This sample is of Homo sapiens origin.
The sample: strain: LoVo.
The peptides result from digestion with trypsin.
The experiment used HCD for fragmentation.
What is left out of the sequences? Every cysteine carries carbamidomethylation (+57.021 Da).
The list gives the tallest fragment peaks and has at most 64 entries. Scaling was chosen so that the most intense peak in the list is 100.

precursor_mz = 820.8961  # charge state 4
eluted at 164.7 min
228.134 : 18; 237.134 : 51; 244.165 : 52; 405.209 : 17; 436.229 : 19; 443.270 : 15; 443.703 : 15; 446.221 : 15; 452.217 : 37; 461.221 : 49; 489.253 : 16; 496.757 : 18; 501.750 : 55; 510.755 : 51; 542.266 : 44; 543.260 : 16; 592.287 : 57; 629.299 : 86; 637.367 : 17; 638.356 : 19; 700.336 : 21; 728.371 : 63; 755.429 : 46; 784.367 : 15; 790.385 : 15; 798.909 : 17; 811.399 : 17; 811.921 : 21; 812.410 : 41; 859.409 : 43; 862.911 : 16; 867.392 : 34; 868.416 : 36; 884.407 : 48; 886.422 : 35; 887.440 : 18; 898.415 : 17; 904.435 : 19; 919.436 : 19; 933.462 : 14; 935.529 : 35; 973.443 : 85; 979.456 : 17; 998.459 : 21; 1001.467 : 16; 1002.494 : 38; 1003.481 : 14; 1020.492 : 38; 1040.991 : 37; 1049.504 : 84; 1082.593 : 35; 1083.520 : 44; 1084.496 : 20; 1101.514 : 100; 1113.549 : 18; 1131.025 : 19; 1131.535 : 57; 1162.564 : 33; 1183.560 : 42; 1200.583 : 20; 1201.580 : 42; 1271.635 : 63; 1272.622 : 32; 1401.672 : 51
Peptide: [+43.0058]-HVMAKHSSVYPTQEELEAVQNMVSHTER (0.98)
Chemical formula: C138H218N42O47S2
Monoisotopic mass: 3279.5401 Da
Mass error: +4.6 ppm
Explained intensity: 55%
Protein's organism: Homo sapiens
Measured neutral mass: 3279.555 Da
Order not shown by the fragments: H1-S8, P11-Q13, L16-E17, T26-R28
Identified fragments: VQ internal = 228.13, y_3 = 405.21, b_8-H2O(2+) = 452.22, b_8(2+) = 461.22, b_9-H2O(2+) = 501.75, b_9(2+) = 510.76, y_4 = 542.27, b_10(2+) = 592.29, y_5 = 629.30, y_6 = 728.37, y_7 = 859.41, b_15(2+) = 884.41, y_15(2+) = 886.42, y_8 = 973.44, b_9-H2O = 1002.49, b_9-NH3 = 1003.48, b_9 = 1020.49, b_18(2+) = 1040.99, y_18(2+) = 1049.50, y_9-H2O = 1083.52, y_9-NH3 = 1084.50, y_9 = 1101.51, y_19(2+) = 1131.03, b_10 = 1183.56, y_10 = 1200.58, y_11 = 1271.64